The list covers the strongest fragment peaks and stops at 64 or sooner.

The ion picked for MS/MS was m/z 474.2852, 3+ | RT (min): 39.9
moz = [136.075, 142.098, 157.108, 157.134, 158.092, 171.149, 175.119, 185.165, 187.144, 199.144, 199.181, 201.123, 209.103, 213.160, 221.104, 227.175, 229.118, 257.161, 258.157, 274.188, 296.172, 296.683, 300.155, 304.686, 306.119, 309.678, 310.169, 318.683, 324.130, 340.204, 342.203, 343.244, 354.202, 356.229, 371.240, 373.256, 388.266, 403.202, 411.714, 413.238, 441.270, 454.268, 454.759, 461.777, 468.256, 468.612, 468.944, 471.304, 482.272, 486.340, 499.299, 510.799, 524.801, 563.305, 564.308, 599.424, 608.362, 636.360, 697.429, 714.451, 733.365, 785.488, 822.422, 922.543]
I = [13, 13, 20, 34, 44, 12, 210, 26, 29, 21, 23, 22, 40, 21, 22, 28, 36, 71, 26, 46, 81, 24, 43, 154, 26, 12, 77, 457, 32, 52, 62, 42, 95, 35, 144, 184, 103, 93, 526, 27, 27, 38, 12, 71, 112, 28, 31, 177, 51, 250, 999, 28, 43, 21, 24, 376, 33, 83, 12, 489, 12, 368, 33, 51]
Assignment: RTIQHADLLVVR
Chance of being right: 99%
Molecular formula: C62H109N21O17
Monoisotopic mass: 1419.8310 Da
Explained intensity: 89%
Bonds covered: 10 of 11
Protein: Large ribosomal subunit protein bL25 (rplY, P9WHB5)
Location: 88-99
Taxon: Mycobacterium tuberculosis
Stretches of unproven order: R1-T2
Fragment assignments:
175.119,y_1
274.188,y_2
373.256,y_3
486.340,y_4
599.424,y_5
714.451,y_6
785.488,y_7
922.543,y_8
461.777,y_8^2
258.157,b_2
371.240,b_3
499.299,b_4
636.360,b_5
318.683,b_5^2
354.202,b_6^2
822.422,b_7
411.714,b_7^2
468.256,b_8^2
524.801,b_9^2
157.108,y_1-H2O
158.092,y_1-NH3
257.161,y_2-NH3
356.229,y_3-NH3
697.429,y_6-NH3
482.272,b_4-NH3
309.678,b_5-H2O^2
310.169,b_5-NH3^2
403.202,b_7-NH3^2
343.244,a_3
471.304,a_4
608.362,a_5
468.612,precursor-NH3^3
171.149,internal VV-CO
185.165,internal LV-CO
199.144,internal VV
199.181,internal LL-CO
201.123,internal DL-CO
209.103,internal HA
213.160,internal LV
227.175,internal LL
229.118,internal DL
300.155,internal ADL
324.130,internal HAD
342.203,internal DLL
413.238,internal ADLL
441.270,internal DLLV
468.944,precursor-NH3^3 13C

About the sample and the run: This one is from Mycobacterium tuberculosis TBR27. Sample details: material: inner membrane domain fraction; medium: Middlebrook 7H9 with OADC. Digestion protease: trypsin. MS instrument: Q Exactive.